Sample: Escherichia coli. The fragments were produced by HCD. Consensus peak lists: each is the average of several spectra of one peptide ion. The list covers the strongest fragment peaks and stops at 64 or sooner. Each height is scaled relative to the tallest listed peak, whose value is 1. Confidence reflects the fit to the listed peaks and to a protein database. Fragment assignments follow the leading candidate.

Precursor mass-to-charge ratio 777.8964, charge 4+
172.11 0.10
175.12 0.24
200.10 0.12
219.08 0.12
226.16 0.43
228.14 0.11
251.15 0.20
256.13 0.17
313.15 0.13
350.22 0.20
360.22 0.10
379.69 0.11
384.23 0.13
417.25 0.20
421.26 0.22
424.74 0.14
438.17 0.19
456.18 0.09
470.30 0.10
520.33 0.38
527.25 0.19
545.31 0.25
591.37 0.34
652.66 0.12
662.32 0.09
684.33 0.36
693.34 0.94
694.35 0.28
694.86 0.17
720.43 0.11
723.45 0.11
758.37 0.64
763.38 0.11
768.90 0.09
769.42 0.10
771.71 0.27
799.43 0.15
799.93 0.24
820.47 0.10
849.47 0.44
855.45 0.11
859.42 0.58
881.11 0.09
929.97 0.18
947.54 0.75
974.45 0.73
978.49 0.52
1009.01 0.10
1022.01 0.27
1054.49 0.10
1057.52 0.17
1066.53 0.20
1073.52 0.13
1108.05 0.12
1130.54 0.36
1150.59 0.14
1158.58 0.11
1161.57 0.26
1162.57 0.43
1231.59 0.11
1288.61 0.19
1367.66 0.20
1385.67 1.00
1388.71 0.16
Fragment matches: y13+ (1385.67), y13++ (693.34), y8+ (974.45), y6+ (758.37), y7+ (859.42), y10+ (1130.54), y13-H2O++ (684.33), y1+ (175.12), int IHVA (421.26), y3+ (417.25), y13-H2O+ (1367.66), int IHV (350.22), y12+ (1288.61), int PGTGVD (527.25), int PGT (256.13), int PGTG (313.15), y9+ (1073.52), y6++ (379.69), y11+ (1231.59)
Match: LWYGEKIHVAVAQEVPGTGVDTPEDLER (good, 90%)
Chemical formula: C139H214N36O45
Matched intensity: 43%
Bond coverage: 10 of 27
Protein match: 3-deoxy-manno-octulosonate cytidylyltransferase (kdsB, P04951)